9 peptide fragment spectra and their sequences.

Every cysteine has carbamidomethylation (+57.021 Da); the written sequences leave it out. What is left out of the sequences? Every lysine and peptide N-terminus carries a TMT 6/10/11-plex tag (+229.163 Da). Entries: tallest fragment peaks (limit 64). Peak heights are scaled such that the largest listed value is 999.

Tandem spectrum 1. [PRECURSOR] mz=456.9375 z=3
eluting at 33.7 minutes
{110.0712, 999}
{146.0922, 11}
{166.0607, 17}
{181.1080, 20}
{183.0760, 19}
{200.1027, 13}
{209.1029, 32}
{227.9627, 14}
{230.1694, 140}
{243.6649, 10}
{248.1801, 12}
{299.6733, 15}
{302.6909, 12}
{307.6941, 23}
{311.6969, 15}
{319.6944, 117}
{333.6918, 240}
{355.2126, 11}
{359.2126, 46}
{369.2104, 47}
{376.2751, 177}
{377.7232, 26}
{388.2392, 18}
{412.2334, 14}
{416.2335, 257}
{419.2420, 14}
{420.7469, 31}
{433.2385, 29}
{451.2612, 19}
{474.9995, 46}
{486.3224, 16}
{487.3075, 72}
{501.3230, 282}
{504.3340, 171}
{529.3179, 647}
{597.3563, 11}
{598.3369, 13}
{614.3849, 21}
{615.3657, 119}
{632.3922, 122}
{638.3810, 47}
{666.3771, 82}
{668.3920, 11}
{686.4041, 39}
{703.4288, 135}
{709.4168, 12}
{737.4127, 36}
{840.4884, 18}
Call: EGIHAQQK
Est. probability: 0.99
Other possibilities: none close
Assignments: y1 376.2751; y2 504.3340; y3 632.3922; y4 703.4288; y5 840.4884; y5++ 420.7469; b1 359.2126; b2 416.2335; b3 529.3179; b4 666.3771; b4++ 333.6918; b5 737.4127; b5++ 369.2104; b6++ 433.2385; y2-H2O 486.3224; y2-NH3 487.3075; y3-H2O 614.3849; y3-NH3 615.3657; y4-NH3 686.4041; y5-NH3++ 412.2334; a2 388.2392; a3 501.3230; a4 638.3810; a5 709.4168; parent-NH3+++ 451.2612; HA-CO internal 181.1080; AQ internal 200.1027; HA internal 209.1029; imm(H) 110.0712; tag ion 230.1694

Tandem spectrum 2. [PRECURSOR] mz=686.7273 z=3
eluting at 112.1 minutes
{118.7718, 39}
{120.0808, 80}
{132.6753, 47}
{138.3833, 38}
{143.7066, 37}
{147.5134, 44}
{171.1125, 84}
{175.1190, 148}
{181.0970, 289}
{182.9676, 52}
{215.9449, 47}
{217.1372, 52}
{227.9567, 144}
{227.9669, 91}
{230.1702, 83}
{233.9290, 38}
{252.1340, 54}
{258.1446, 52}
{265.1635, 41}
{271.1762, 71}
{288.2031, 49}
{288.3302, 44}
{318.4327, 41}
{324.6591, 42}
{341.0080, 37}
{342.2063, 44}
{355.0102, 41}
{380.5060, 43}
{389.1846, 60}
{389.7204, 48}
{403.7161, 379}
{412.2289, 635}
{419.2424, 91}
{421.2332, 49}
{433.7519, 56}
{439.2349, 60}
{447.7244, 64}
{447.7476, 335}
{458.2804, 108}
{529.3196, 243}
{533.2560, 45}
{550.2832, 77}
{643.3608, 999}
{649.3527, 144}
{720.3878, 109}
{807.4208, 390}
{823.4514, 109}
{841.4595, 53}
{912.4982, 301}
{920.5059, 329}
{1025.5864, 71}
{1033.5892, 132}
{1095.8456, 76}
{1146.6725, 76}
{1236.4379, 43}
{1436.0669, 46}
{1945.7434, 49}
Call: DLANPTALLLSAVMMLR
Est. probability: 0.99
Other possibilities: none close
Assignments: y1 175.1190; y2 288.2031; y3 419.2424; y4 550.2832; y5 649.3527; y6 720.3878; y7 807.4208; y8 920.5059; y9 1033.5892; y10 1146.6725; b2 458.2804; b3 529.3196; b4 643.3608; b6 841.4595; b7 912.4982; b8 1025.5864; y2-NH3 271.1762; y4-NH3 533.2560; b6-H2O 823.4514; AV internal 171.1125; SAV internal 258.1446; SAVM internal 389.1846; tag ion 230.1702

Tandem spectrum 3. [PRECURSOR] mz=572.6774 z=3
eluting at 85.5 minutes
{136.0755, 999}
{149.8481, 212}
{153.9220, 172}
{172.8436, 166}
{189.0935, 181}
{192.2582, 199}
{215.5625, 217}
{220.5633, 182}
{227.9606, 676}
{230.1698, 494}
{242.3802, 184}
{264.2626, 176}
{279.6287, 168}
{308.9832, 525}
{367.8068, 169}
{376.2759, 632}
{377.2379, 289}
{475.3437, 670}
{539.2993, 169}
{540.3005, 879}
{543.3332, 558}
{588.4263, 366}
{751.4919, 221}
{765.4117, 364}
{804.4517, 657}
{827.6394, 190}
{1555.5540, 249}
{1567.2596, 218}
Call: FYPQLSYLVK
Est. probability: 0.99
Other possibilities: none close
Assignments: y1 376.2759; y2 475.3437; y3 588.4263; y4 751.4919; b1 377.2379; b2 540.3005; b4 765.4117; imm(Y) 136.0755; tag ion 230.1698

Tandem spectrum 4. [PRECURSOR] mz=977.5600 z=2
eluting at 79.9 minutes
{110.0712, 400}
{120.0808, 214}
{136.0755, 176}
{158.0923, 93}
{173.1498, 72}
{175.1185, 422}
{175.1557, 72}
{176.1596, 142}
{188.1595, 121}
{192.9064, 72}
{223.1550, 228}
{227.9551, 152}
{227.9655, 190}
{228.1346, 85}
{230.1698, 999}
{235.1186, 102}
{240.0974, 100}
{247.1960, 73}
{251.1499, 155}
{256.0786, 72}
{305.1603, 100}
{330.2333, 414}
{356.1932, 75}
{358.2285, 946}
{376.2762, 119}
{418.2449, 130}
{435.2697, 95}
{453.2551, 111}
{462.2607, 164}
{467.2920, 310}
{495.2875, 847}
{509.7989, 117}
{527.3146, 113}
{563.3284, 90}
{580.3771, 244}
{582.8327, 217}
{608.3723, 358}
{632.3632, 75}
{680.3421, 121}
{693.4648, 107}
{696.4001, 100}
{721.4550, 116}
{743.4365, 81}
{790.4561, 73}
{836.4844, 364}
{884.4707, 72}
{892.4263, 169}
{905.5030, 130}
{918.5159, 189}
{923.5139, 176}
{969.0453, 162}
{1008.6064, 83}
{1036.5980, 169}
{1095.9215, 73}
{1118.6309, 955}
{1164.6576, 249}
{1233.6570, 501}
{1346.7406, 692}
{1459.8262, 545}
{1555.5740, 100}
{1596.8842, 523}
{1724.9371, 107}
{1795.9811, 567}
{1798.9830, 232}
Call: QHLLDSLQVQQLFR
Est. probability: 0.99
Other possibilities: none close
Assignments: y1 175.1185; y3 435.2697; y4 563.3284; y6 790.4561; y7 918.5159; y9 1118.6309; y10 1233.6570; y11 1346.7406; y12 1459.8262; y13 1596.8842; b1 358.2285; b2 495.2875; b3 608.3723; b4 721.4550; b5 836.4844; b6 923.5139; b7 1036.5980; b8 1164.6576; b8++ 582.8327; b9++ 632.3632; b10++ 696.4001; y1-NH3 158.0923; y2-NH3 305.1603; y3-NH3 418.2449; b6-H2O 905.5030; b7-H2O++ 509.7989; a1 330.2333; a2 467.2920; a3 580.3771; a4 693.4648; a7 1008.6064; parent-NH3++ 969.0453; HL-CO internal 223.1550; QV internal 228.1346; HL internal 251.1499; QVQ internal 356.1932; imm(H) 110.0712; imm(F) 120.0808; tag ion 230.1698

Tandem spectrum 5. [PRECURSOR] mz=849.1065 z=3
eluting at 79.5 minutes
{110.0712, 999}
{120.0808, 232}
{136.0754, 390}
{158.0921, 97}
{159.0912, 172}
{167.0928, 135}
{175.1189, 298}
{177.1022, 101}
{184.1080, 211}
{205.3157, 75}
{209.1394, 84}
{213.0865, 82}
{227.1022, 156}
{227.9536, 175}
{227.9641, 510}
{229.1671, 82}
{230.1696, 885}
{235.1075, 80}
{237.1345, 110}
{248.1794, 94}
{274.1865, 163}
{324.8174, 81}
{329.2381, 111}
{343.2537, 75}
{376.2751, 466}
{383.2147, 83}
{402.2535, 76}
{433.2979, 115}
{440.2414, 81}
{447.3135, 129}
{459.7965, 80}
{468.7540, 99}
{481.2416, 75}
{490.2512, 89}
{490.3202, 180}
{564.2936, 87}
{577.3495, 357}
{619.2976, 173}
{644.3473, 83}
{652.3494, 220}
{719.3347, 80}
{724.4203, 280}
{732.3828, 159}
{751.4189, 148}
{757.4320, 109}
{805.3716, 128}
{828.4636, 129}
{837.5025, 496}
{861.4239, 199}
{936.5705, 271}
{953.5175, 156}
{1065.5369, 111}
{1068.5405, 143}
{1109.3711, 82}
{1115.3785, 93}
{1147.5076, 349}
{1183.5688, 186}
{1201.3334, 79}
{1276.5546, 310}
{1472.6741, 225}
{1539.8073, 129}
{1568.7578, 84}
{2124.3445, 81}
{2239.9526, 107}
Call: MEELENGDEPVHVLFSGGK
Est. probability: 0.99
Other possibilities: none close
Assignments: y1 376.2751; y2 433.2979; y3 490.3202; y4 577.3495; y5 724.4203; y6 837.5025; y7 936.5705; b2 490.2512; b3 619.2976; b4 732.3828; b5 861.4239; b8 1147.5076; b9 1276.5546; b11 1472.6741; b12++ 805.3716; VH-CO internal 209.1394; EP internal 227.1022; FS internal 235.1075; VH internal 237.1345; imm(H) 110.0712; imm(F) 120.0808; tag ion 230.1696

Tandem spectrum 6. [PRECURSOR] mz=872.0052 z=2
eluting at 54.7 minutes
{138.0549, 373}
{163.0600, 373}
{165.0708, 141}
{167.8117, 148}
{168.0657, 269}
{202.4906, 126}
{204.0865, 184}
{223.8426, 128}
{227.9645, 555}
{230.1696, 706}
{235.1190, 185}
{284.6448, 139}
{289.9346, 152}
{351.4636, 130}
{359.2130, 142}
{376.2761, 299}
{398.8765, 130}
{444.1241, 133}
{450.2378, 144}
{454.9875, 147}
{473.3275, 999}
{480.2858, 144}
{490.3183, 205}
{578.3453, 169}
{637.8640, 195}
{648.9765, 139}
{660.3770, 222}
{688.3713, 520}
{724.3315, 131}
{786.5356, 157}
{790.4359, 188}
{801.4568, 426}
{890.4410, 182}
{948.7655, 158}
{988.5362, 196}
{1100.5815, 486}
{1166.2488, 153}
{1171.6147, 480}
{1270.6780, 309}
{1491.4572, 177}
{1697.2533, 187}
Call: EGTGTGTGPLAVPK
Est. probability: 0.90
Other possibilities: none close
Assignments: y1 376.2761; y2 473.3275; b1 359.2130; b8 890.4410; b10 1100.5815; b11 1171.6147; b12 1270.6780; tag ion 230.1696

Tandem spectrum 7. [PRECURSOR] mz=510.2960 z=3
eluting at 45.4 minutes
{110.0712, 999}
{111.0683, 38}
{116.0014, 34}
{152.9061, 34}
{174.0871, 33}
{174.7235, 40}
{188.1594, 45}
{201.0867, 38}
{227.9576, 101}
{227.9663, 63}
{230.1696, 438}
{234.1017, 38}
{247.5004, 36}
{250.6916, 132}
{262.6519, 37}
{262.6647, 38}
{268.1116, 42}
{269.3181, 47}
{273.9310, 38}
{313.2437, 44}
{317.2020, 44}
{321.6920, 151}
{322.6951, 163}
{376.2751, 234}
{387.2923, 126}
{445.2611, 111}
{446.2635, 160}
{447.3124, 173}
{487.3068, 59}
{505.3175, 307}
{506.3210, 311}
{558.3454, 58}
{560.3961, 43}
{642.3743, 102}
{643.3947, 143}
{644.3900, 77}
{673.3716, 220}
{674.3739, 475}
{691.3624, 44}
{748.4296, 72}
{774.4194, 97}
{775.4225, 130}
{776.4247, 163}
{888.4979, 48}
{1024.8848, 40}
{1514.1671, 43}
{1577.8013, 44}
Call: SQLDTLHEK
Est. probability: 0.99
Other possibilities: none close
Assignments: y1 376.2751; y2 505.3175; y3 642.3743; y3++ 321.6920; b1 317.2020; b2 445.2611; b3 558.3454; b4 673.3716; b5 774.4194; y2-H2O 487.3068; imm(H) 110.0712; tag ion 230.1696

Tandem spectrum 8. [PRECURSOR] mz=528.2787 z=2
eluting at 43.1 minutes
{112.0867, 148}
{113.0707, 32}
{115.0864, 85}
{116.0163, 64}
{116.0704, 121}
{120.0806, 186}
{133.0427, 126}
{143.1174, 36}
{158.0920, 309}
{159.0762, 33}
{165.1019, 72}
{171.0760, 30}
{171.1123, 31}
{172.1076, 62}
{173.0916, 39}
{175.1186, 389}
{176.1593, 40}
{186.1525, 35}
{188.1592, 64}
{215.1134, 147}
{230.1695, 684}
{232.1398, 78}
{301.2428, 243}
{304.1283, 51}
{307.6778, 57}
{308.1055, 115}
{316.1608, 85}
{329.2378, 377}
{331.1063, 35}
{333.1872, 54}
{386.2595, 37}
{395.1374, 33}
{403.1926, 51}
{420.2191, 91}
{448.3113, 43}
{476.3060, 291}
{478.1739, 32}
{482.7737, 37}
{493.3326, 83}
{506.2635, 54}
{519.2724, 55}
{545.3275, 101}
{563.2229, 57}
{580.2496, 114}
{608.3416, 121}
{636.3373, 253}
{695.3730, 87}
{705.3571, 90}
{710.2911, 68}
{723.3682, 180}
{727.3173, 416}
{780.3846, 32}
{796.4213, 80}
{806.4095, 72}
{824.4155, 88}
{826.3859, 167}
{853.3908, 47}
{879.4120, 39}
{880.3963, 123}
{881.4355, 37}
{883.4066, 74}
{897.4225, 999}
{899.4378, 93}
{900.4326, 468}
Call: VFCSTGR
Est. probability: 0.99
Other possibilities: none close
Assignments: y1 175.1186; y2 232.1398; y3 333.1872; y4 420.2191; y5 580.2496; y6 727.3173; b1 329.2378; b2 476.3060; b3 636.3373; b4 723.3682; b5 824.4155; b6 881.4355; y1-NH3 158.0920; y2-NH3 215.1134; y3-NH3 316.1608; y4-NH3 403.1926; y5-NH3 563.2229; y6-NH3 710.2911; b4-H2O 705.3571; b5-H2O 806.4095; a1 301.2428; a2 448.3113; a3 608.3416; a4 695.3730; a5 796.4213; parent-H2O++ 519.2724; TG internal 159.0762; FC internal 308.1055; FCS internal 395.1374; imm(R-NH3) 112.0867; imm(F) 120.0806; imm(C(cam)) 133.0427; tag ion 230.1695

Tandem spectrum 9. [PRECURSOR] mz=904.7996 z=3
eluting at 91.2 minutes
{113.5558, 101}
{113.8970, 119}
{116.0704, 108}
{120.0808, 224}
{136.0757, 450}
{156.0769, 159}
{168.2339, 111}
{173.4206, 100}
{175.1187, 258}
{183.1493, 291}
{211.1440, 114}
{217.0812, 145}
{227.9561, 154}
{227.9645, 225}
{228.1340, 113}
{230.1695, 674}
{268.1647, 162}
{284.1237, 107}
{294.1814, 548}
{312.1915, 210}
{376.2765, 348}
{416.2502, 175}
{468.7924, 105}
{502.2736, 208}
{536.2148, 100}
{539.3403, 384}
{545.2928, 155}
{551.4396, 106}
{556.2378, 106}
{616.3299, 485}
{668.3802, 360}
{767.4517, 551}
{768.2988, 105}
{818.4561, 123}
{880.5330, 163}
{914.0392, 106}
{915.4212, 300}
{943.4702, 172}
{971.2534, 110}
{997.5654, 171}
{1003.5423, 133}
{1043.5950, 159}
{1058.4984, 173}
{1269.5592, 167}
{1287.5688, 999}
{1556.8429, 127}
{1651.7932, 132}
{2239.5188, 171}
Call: WEAPETDGGDPITAYIVEYK
Est. probability: 0.99
Other possibilities: none close
Assignments: y1 376.2765; y2 539.3403; y3 668.3802; y4 767.4517; y5 880.5330; y6 1043.5950; b1 416.2502; b2 545.2928; b3 616.3299; b6 943.4702; b7 1058.4984; b10 1287.5688; b10-H2O 1269.5592; b14-H2O 1651.7932; PI-CO internal 183.1493; PI internal 211.1440; TD internal 217.0812; PIT-H2O internal 294.1814; PIT internal 312.1915; imm(Y) 136.0757; tag ion 230.1695

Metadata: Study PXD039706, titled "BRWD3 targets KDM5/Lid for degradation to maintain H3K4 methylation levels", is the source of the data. Taxon: Drosophila melanogaster. The study asks how the Cul4-DDB1 substrate receptor BRWD3 controls H3K4 methylation in Drosophila. Anti-HA immunoprecipitates from embryos expressing BRWD3-HA and from Oregon-R control embryos (three biological replicates each) were TMT-labelled, pooled and analysed together to find BRWD3 interactors. The sample was digested using trypsin. The measurements used Orbitrap Fusion as the mass spectrometer and HCD for fragmentation.